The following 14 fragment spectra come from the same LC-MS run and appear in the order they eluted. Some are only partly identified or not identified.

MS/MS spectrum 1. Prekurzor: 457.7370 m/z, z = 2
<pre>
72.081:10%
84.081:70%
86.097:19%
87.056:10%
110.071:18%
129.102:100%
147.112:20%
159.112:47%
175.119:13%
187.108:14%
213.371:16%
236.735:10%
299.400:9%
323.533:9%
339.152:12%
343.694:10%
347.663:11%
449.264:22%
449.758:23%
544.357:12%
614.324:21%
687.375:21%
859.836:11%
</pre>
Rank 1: no peptide assigned
Observed mass: 913.459 Da

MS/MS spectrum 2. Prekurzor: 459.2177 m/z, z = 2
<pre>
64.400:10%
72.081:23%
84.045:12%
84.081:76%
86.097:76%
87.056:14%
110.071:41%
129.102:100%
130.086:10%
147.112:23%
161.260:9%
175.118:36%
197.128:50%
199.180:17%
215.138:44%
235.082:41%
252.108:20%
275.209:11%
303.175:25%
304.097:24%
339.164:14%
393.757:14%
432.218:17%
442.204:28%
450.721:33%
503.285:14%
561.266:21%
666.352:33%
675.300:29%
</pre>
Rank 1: ELNEEQR, 95%
Formula: C36H60N12O16 | Precursor mass error: -4.5 ppm | Intensity explained: 33% | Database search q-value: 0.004 | Observed mass: 916.421 Da
Assigned peaks:
  84.045 imm E-H2O
  86.097 imm L/I
  87.056 imm N
  175.118 y1
  215.138 a2
  303.175 y2
  339.164 b3-H2O
  432.218 y3
  561.266 y4
  675.300 y5

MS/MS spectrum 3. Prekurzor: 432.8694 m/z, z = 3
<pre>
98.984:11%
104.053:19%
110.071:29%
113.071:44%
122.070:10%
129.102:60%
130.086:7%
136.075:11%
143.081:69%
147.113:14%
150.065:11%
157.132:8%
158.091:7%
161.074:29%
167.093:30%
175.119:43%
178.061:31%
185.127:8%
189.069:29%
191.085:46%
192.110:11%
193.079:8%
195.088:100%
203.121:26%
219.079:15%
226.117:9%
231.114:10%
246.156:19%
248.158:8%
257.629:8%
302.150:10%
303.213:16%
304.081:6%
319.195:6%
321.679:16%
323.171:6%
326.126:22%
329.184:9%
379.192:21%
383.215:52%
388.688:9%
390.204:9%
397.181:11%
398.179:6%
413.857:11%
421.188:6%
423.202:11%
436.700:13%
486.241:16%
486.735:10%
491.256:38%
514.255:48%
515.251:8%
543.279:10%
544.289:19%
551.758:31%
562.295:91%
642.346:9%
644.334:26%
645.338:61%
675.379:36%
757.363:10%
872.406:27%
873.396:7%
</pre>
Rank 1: no reliable match
Observed mass: 1295.586 Da

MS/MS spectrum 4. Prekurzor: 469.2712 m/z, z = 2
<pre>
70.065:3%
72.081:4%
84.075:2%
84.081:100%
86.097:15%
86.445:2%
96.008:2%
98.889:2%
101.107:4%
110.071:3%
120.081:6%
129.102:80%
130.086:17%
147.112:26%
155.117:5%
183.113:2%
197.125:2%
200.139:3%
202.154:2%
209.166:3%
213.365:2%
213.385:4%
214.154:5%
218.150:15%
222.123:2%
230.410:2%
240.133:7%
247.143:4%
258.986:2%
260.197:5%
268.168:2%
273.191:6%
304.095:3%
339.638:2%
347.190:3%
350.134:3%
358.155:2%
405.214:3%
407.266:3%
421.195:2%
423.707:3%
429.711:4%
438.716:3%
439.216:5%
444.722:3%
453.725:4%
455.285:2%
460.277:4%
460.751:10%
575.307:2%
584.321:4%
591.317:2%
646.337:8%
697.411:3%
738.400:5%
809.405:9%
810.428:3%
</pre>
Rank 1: KATTEFIK, 45% or other, 55%
Observed mass: 936.528 Da
Assigned peaks:
  84.081 imm K-NH3
  86.097 imm L/I
  101.107 a1
  120.081 imm F
  129.102 y1-H2O
  130.086 y1-NH3
  147.112 y1
  183.113 b2-NH3
  200.139 b2
  260.197 y2
  273.191 a3
  407.266 y3
  738.400 y6
Probably co-isolated: KYADLEAK [z=2] - y2 218.150, y4 460.277, y5 575.307, b5 591.317, y6 646.337, y7 809.405

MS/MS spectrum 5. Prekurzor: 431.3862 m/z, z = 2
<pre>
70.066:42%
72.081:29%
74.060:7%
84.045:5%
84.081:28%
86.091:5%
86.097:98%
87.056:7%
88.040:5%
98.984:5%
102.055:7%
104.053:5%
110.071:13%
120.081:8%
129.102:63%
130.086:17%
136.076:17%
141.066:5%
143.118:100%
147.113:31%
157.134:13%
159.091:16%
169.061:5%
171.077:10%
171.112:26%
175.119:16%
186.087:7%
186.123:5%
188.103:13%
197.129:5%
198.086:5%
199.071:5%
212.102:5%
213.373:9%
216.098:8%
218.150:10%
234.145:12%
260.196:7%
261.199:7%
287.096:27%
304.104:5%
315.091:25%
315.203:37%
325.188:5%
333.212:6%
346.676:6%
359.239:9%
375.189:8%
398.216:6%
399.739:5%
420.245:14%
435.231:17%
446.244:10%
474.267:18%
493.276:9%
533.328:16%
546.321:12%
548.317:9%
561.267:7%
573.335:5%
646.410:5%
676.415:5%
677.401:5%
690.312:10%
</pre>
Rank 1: no confident match
Observed mass: 860.758 Da

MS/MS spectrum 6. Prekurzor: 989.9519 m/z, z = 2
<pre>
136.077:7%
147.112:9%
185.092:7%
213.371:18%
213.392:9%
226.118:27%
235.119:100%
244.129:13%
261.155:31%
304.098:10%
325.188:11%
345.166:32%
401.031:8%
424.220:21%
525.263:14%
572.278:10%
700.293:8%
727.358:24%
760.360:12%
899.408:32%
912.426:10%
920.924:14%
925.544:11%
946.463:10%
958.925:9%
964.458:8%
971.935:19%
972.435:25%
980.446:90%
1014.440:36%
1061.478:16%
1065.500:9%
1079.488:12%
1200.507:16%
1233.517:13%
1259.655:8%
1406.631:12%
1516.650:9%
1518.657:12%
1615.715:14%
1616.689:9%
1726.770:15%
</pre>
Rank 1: unidentified
Observed mass: 1977.889 Da

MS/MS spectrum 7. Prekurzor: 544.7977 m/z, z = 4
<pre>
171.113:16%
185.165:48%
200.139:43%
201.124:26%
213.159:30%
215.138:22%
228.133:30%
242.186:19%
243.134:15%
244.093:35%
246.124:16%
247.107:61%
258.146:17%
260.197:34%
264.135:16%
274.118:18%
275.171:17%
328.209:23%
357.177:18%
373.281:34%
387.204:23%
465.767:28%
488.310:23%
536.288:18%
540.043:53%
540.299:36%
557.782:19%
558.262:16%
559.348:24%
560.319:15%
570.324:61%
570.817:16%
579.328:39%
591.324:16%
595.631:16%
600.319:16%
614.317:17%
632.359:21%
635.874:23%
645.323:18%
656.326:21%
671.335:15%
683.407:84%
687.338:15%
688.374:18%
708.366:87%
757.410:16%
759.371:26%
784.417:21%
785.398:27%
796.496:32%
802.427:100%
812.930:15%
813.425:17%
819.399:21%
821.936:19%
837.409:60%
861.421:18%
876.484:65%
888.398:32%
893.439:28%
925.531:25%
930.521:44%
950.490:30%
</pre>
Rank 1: unknown
Observed mass: 2175.162 Da

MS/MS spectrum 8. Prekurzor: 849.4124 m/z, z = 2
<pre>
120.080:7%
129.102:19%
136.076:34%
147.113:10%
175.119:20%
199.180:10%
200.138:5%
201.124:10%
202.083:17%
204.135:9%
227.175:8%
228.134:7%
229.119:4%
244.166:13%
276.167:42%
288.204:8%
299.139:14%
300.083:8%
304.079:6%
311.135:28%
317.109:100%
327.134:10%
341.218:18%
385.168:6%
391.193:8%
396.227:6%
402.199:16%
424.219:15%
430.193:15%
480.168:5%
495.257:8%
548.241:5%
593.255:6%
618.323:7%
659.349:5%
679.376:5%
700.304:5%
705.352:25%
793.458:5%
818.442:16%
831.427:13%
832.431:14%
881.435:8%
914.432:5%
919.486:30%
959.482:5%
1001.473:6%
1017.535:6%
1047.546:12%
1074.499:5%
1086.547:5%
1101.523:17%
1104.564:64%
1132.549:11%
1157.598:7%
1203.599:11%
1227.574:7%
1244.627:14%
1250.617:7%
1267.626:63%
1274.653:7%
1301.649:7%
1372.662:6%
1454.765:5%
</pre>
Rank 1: unknown
Observed mass: 1696.810 Da
Part of the spectrum fits: SNDIYGQTLSNLDTR [z=2] - y1 175.119, b2 202.083, y2 276.167, b3 317.109, y3 391.193, b4 430.193, b5 593.255, y5 618.323, y6 705.352, y7 818.442, y8 919.486, y9 1047.546, y10 1104.564, y11 1267.626

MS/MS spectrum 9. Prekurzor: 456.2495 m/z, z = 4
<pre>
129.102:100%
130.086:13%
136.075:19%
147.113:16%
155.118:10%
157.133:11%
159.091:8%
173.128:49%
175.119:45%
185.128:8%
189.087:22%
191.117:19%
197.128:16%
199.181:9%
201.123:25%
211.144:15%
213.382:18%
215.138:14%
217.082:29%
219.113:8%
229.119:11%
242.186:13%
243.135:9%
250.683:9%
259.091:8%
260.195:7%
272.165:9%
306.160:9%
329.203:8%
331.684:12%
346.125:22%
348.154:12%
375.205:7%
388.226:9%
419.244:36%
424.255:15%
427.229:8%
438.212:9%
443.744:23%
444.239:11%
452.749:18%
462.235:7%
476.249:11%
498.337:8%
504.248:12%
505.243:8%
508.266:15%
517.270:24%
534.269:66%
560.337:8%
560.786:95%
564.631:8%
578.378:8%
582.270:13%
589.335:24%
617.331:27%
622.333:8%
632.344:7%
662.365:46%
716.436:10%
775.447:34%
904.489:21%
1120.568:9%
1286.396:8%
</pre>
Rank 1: unidentified
Observed mass: 1820.969 Da

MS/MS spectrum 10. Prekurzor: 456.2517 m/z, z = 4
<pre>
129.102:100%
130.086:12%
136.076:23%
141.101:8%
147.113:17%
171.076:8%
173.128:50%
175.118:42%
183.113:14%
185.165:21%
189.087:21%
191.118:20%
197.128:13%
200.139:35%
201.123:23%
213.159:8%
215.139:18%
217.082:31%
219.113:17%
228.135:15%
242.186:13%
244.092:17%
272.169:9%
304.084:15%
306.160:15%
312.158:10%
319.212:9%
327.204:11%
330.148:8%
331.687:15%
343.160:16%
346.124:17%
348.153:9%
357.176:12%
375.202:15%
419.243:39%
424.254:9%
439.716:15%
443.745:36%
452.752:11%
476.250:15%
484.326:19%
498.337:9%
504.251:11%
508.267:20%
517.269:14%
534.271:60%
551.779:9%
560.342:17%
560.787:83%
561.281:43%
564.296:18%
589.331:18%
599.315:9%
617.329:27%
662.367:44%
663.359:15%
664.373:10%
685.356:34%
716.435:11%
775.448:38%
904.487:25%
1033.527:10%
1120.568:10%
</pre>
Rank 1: unknown
Observed mass: 1820.978 Da

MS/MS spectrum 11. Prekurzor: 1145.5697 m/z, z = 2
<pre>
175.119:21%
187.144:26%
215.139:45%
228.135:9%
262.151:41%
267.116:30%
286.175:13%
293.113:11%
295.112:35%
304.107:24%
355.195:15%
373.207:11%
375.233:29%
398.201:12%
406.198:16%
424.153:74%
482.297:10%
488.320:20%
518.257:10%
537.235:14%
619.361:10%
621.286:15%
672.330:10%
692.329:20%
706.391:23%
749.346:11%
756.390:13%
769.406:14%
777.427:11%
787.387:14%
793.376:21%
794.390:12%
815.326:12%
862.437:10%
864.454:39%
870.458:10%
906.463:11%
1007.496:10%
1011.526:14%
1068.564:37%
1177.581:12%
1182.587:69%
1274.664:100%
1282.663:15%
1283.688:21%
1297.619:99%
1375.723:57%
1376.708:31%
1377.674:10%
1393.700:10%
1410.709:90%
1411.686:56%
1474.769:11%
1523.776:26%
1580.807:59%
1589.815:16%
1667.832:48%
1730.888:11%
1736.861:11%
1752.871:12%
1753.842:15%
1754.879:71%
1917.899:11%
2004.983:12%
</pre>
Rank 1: TIADHRHYLGDRGPHAGNFR, 75% or other, 25%
Observed mass: 2289.125 Da
Assigned peaks:
  175.119 y1
  187.144 a2
  215.139 b2
  286.175 b3
  1011.526 y9
  1589.815 b14
  1752.871 y15
  2004.983 y17

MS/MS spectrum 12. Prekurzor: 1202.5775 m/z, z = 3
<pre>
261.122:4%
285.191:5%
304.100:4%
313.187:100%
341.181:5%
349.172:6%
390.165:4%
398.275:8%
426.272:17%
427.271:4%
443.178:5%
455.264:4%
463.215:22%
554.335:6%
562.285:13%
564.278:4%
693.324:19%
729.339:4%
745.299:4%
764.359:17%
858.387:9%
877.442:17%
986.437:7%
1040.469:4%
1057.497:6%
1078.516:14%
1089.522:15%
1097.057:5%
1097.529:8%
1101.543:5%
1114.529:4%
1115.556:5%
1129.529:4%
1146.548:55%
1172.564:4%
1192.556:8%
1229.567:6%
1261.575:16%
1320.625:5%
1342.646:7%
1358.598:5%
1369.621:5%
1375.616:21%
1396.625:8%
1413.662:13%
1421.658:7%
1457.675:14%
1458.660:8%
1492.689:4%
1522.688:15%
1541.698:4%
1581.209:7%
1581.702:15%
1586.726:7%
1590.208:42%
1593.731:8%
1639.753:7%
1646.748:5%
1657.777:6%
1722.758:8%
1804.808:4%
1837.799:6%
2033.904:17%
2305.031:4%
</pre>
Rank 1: IAQLPSEESSQIQKDLDEAFNDGPDLAMVNSDK selected as M+1, 90%
Formula: C152H242N40O59S | Intensity explained: 67% | Observed mass: 3604.711 Da (M+1 peak)
Assigned peaks:
  285.191 a3
  313.187 b3
  349.172 y3
  398.275 a4
  426.272 b4
  443.178 PSEE internal
  463.215 y4
  562.285 y5
  693.324 y6
  764.359 y7
  877.442 y8
  1089.522 y10
  1115.556 b20++
  1129.529 y11-NH3
  1146.548 y11
  1172.564 b21++
  1261.575 y12
  1358.598 y13-NH3
  1375.616 y13
  1522.688 y14
  1541.698 y28++
  1581.209 y29-H2O++
  1581.702 y29-NH3++
  1590.208 y29++
  1593.731 y15
  1646.748 y30++
  1722.758 y16
  1837.799 y17
  2305.031 y21-NH3

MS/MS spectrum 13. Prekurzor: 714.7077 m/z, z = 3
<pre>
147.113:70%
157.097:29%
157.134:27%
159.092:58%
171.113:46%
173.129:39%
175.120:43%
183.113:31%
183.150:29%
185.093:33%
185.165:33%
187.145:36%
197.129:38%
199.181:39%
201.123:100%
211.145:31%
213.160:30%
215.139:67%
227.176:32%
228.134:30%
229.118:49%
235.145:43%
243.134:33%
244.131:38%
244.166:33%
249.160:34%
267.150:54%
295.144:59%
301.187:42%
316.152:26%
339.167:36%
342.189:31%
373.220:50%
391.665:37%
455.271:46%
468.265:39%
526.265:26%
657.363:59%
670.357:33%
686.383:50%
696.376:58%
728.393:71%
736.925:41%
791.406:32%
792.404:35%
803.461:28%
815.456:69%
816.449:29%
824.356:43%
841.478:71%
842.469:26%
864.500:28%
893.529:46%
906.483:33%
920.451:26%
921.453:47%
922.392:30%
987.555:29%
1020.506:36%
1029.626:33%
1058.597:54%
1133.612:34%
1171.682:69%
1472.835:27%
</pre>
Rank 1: ELNAELDTNTSILADLQGPK, 90%
Formula: C91H152N24O35 | Precursor mass error: +7.5 ppm | Intensity explained: 18% | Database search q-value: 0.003 | Observed mass: 2141.101 Da
Assigned peaks:
  147.113 y1
  215.139 a2
  243.134 b2
  244.166 y2
  301.187 y3
  339.167 b3-H2O
  657.363 y6
  728.393 y7
  841.478 y8

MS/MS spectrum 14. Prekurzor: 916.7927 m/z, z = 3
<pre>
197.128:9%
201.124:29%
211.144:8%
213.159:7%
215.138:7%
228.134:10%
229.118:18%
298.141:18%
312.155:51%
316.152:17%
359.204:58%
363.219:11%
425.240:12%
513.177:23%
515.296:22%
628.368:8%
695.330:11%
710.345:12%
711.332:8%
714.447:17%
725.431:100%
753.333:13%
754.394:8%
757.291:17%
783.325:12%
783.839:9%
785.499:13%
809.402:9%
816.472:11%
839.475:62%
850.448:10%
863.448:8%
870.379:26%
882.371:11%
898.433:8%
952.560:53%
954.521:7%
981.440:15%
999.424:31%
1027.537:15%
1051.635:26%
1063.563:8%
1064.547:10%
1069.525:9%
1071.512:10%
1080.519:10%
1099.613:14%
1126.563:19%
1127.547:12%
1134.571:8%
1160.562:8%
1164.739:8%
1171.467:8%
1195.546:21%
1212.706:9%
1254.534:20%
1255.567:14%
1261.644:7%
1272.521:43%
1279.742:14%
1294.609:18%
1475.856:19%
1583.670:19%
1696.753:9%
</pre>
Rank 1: HEDMPFLEDGTPVDIVLNPLGVPSR selected as M+1, 90%
Formula: C122H191N31O39S | Intensity explained: 60% | Observed mass: 2747.356 Da (M+1 peak)
Assigned peaks:
  197.128 PV internal
  201.124 DI-CO internal
  211.144 PL internal
  213.159 IV internal
  228.134 LN internal
  229.118 DI internal
  312.155 PVD internal
  359.204 y3
  363.219 y7++
  425.240 PVDI internal
  513.177 b4
  515.296 y5
  725.431 y7
  757.291 b6
  839.475 y8
  870.379 b7
  952.560 y9
  999.424 b8
  1051.635 y10
  1171.467 b10
  1272.521 b11
  1279.742 y12
  1475.856 y14
  1583.670 b14
  1696.753 b15

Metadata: Sampled organism(s): Maribacter sp. MAR_2009_72. Sample details: strain: MAR_2009_72 (DSM 29384); material: cells; medium: HaHa_100V with 0.3 g/L casamino acids; treatment: galactose; dose: 2 g/L; time: harvest at OD600 0.25. Digested with trypsin. Acquisition details: instrument Q Exactive HF, fragmentation HCD.